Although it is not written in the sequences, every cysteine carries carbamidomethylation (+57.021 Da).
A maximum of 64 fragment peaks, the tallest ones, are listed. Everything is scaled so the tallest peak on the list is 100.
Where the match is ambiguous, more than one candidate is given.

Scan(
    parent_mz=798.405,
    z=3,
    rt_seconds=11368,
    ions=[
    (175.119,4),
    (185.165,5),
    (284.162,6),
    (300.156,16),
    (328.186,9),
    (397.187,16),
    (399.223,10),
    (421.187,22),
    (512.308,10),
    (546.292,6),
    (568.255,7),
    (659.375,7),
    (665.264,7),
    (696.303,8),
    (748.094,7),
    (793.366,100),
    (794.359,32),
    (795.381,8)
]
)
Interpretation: VIDALFPSVLGGTCAVPGAFGCGK, probability 0.90
PTMs: only the fixed ones
Molecular formula: C107H169N27O31S2
Monoisotopic mass: 2392.1919 Da
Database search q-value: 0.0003
Peaks accounted for:
mz,ion
793.366,y8
421.187,y4
300.156,int(IDA)
397.187,y8++
399.223,b4
512.308,b5
328.186,b3
568.255,y5
659.375,b6
284.162,int(PSV)
185.165,a2

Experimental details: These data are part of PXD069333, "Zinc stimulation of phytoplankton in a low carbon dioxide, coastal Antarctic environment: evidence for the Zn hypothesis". Conditions of this sample: organism: marine phytoplankton community (marine metagenome); material: seawater particulate biomass on GFF filter; setting: coastal Antarctic surface ocean, shipboard incubation; treatment: unamended control. Protease: trypsin. Acquisition was done on Orbitrap Fusion.